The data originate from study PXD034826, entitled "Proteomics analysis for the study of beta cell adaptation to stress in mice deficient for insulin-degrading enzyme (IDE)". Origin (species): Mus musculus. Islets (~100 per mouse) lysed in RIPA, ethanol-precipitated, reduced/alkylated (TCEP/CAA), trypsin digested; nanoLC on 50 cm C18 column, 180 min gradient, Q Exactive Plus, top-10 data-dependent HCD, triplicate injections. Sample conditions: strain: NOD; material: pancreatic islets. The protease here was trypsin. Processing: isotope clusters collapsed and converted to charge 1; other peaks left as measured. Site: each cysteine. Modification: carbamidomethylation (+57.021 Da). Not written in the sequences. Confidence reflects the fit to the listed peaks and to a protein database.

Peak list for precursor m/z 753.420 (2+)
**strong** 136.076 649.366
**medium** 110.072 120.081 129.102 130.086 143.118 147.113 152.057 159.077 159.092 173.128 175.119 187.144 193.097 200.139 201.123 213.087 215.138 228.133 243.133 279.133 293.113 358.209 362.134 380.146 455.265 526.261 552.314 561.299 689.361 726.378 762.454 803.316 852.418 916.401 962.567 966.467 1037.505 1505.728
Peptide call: ASGTGGLSLLPPPPGGK
Estimated confidence: 99%
Not ruled out: -
Calculated monoisotopic mass: 1504.8249 Da; Matched intensity: 43%; Bond coverage: 8 of 16; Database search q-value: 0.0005; Protein: Adaptin ear-binding coat-associated protein 1 (Necap1, Q9CR95); Position in protein: 178-194; Taxon: Mus musculus; Order not fixed by the main ion series: A1-S2, G3-L7, S8-L9, P14-G16
Peak identities:
- 147.113: y1
- 358.209: y4
- 455.265: y5
- 552.314: y6
- 649.366: y7
- 762.454: y8
- 962.567: y10
- 159.077: b2
- 129.102: y1-H2O
- 130.086: y1-NH3
- 526.261: b7-H2O
- 726.378: b9-H2O
- 228.133: internal GGL